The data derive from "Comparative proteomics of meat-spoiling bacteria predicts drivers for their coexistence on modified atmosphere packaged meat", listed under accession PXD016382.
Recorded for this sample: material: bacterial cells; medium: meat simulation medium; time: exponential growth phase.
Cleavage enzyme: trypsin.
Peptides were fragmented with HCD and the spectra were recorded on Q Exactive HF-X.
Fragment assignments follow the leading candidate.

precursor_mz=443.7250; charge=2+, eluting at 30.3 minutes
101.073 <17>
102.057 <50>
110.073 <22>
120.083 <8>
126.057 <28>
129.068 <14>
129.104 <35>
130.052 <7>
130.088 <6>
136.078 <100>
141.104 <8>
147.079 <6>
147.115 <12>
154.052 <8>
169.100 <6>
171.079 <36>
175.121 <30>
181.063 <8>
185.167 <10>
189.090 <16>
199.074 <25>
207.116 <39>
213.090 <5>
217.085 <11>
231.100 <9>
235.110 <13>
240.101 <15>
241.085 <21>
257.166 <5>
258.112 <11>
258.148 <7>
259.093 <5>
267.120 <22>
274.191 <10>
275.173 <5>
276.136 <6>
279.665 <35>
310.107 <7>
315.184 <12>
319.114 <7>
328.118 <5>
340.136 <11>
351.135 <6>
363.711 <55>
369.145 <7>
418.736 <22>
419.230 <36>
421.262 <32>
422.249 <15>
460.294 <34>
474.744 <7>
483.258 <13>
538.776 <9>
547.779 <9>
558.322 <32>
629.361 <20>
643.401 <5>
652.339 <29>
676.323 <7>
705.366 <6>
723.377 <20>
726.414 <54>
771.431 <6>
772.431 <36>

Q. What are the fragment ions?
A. {"y1 +K": 147.12, "y2 +Q": 275.17, "y3 +F": 422.25, "y5 +TE": 652.34, "y6 +A": 723.38, "b2 +YA": 235.11, "y1-H2O": 129.10, "y1-NH3": 130.09, "y2-H2O": 257.17, "y2-NH3": 258.15, "y6-H2O": 705.37, "a2": 207.12, "imm Q": 101.07, "imm E": 102.06, "imm F": 120.08, "imm Y": 136.08}

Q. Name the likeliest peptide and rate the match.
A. YATEFQK 95%
Likely interfering peptide: ESEEQPAHFVR (3+), giving y1 175.12, b2 217.09, y2 274.19, y3 421.26, y4 558.32, y5 629.36, y6 726.41